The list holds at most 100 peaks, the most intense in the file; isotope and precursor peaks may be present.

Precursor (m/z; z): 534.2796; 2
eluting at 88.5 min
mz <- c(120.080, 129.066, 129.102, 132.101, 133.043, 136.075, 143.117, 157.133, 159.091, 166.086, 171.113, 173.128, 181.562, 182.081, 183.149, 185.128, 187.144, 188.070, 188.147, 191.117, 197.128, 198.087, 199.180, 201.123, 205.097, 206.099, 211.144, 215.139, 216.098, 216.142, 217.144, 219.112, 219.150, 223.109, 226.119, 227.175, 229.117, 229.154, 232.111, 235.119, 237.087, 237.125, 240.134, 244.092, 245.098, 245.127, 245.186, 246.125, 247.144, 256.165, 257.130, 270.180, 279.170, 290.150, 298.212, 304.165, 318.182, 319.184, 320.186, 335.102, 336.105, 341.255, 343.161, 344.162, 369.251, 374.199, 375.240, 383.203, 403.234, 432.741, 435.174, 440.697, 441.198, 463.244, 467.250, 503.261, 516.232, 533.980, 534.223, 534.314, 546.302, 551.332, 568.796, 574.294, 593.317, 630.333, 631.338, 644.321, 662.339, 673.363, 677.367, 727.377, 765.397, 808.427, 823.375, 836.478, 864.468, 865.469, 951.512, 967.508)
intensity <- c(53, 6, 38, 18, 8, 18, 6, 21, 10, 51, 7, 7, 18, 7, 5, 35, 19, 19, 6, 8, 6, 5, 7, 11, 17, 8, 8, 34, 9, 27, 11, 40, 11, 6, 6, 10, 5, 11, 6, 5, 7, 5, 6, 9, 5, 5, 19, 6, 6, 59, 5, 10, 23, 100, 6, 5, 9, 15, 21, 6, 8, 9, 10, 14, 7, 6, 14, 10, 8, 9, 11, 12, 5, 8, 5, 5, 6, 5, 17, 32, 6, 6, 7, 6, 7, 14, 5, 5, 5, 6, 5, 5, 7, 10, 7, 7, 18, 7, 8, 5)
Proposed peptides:
* FVGAAGASQLF (good)
PTMs: none
Elemental formula: C50H74N12O14
Calculated mass: 1066.5447 Da
Backbone bonds with an ion: 6 of 10
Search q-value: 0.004
From protein: Mitochondrial pyruvate carrier 2 (MPC2, O95563)
Residues: 102-112
Species: Homo sapiens
Residues whose order the peaks leave open: F1-V2, A4-G6, S8-Q9
Peak annotations: 120.080 immonium F | 166.086 y(1) | 219.150 a(2) | 247.144 b(2) | 279.170 y(2) | 304.165 b(3) | 503.261 b(6) | 546.302 a(7) | 574.294 b(7)

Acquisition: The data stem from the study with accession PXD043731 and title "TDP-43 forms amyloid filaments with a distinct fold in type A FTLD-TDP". Material from Homo sapiens was analysed. Peptides were generated by digestion with chymotrypsin. MS2 spectra: HCD, acquired on Orbitrap Eclipse.